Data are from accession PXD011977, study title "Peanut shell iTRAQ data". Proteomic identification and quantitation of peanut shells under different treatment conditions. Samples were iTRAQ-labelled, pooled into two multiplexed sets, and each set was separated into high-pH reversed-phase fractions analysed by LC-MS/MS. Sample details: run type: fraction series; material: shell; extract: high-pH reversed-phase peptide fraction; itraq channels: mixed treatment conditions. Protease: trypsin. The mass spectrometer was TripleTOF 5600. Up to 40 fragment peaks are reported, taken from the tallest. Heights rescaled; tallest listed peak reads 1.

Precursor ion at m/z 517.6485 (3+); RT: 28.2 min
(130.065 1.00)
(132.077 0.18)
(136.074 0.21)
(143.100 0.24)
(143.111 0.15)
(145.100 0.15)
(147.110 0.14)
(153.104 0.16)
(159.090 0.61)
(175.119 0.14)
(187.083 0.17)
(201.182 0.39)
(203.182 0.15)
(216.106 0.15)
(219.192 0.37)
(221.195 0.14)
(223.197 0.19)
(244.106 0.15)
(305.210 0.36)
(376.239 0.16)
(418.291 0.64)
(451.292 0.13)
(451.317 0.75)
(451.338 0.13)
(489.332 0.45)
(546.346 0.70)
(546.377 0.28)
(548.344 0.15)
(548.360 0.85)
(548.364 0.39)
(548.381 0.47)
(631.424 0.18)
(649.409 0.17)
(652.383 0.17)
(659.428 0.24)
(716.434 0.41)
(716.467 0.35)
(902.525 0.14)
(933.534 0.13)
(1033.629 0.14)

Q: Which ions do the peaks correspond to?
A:
451.317  y1 +K[iTRAQ8plex]
548.364  y2 +P
649.409  y3 +T
418.291  b1 +[iTRAQ8plex]-L
489.332  b2 +A
546.346  b3 +G
659.428  b4 +I
716.467  b5 +G
902.525  b6 +W
159.090  immonium W
305.210  tag ion

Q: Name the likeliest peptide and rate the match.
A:
#1 [iTRAQ8plex]-LAGIGWTPK[iTRAQ8plex] (very high, 99%)

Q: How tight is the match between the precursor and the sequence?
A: We calculate m/z 517.6553, so the error is -13.2 ppm.

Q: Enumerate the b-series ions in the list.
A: b1, b2, b3, b4, b5 and b6.

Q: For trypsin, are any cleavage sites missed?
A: Zero missed sites.